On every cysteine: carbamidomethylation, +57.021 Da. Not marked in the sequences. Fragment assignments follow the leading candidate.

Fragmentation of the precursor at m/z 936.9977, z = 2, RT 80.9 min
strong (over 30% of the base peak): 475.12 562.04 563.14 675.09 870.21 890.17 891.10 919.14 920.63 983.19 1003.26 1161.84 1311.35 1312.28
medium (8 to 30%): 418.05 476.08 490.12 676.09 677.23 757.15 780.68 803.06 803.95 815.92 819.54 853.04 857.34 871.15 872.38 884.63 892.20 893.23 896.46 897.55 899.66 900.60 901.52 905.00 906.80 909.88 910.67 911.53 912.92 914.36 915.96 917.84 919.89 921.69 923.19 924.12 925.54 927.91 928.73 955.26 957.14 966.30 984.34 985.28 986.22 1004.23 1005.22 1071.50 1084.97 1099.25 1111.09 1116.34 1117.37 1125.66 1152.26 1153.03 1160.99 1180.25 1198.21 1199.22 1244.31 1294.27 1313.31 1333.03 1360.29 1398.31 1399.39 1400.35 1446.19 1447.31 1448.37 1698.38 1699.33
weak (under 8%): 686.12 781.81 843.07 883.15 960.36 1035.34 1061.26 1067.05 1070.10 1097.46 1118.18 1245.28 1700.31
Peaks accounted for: y3 at 418.05 | y4 at 475.12 | y4 isotope at 476.08 | y5 at 562.04 | y5 isotope at 563.14 | y6 at 675.09 | y6 isotope at 676.09 | b7 at 757.15 | y7 at 803.06 | y7 isotope at 803.95 | y15(2+) at 815.92 | b8 at 870.21 | b8 isotope at 871.15 | y8 at 890.17 | y8 isotope at 891.10 | prec-H2O(2+) at 927.91 | b9-NH3 at 966.30 | b9 at 983.19 | b9 isotope at 984.34 | y9 at 1003.26 | y9 isotope at 1004.23 | b10 at 1070.10 | y10 at 1116.34 | y10 isotope at 1117.37 | b11 at 1198.21 | b11 isotope at 1199.22 | y11 at 1244.31 | y11 isotope at 1245.28 | b12 at 1311.35 | b12 isotope at 1312.28 | b13 at 1398.31 | b13 isotope at 1399.39
Shortlist: {"LEALSDQIISQISGGWR": "high, 99%"}
PTMs: none | Molecular formula: C82H133N23O27 | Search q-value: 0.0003 | Measured neutral mass: 1871.981 Da

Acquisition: The peptides result from digestion with trypsin. Method used for fragmentation: CID. Fragments were measured at unit resolution, so match them within 0.5 m/z.